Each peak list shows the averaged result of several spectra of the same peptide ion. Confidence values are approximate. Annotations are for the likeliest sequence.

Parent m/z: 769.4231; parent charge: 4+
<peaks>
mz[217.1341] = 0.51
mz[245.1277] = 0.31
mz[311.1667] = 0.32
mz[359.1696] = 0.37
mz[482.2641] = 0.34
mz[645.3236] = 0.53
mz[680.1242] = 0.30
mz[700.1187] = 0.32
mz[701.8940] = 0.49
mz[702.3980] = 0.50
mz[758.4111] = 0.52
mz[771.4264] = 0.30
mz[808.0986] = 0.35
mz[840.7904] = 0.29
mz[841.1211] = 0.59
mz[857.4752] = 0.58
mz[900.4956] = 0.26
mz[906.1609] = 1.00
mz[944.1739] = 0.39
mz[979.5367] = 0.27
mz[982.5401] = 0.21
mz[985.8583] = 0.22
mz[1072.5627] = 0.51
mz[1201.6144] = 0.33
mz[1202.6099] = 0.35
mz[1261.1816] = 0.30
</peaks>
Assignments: {"906.1609": "y24^3+", "841.1211": "y22^3+ isotope", "857.4752": "y7", "645.3236": "y5", "758.4111": "y6", "217.1341": "a2", "1072.5627": "y9", "944.1739": "y25^3+", "359.1696": "b3", "1202.6099": "y21-NH3^2+", "482.2641": "y4", "1201.6144": "y10", "311.1667": "int. NPV", "245.1277": "b2", "840.7904": "y22^3+"}
Assignment: MLNPVVEALRPIAEINIESQVLYHTPK
Confidence: 90%
Chemical formula: C139H228N36O40S | Matched intensity: 66% | Residues whose order the peaks leave open: M1-L2, P4-V5, V6-I17, S19-Q20, H24-K27

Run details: Biological source: Zea mays. Fragmentation: CID.